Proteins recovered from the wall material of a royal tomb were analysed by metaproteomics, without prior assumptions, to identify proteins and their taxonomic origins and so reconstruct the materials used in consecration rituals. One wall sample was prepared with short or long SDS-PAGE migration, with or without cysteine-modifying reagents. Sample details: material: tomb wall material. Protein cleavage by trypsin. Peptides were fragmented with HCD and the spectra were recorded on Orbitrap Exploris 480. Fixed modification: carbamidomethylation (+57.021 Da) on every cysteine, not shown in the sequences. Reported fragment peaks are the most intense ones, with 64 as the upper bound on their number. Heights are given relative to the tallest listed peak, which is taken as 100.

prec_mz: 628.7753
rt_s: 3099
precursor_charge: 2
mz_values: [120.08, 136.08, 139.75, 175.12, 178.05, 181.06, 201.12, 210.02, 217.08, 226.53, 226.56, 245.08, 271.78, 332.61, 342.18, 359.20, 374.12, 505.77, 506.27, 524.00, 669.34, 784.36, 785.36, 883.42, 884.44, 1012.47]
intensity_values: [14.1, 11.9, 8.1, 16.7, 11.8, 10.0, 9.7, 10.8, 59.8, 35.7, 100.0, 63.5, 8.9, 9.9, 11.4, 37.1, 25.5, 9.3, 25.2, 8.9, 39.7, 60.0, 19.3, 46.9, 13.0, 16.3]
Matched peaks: y1 175.12, y3 359.20, y4 506.27, y5 669.34, y6 784.36, y8 1012.47, b2 245.08, b3 374.12, y3-17 342.18, a2 217.08, immonium F 120.08, immonium Y 136.08
Putative peptide: DEEVN[+0.9840]YFPSR (0.99)
Theoretical neutral mass: 1255.5357 Da | Error: +0.3 ppm | Matched intensity: 56% | Bond coverage: 7 of 9 | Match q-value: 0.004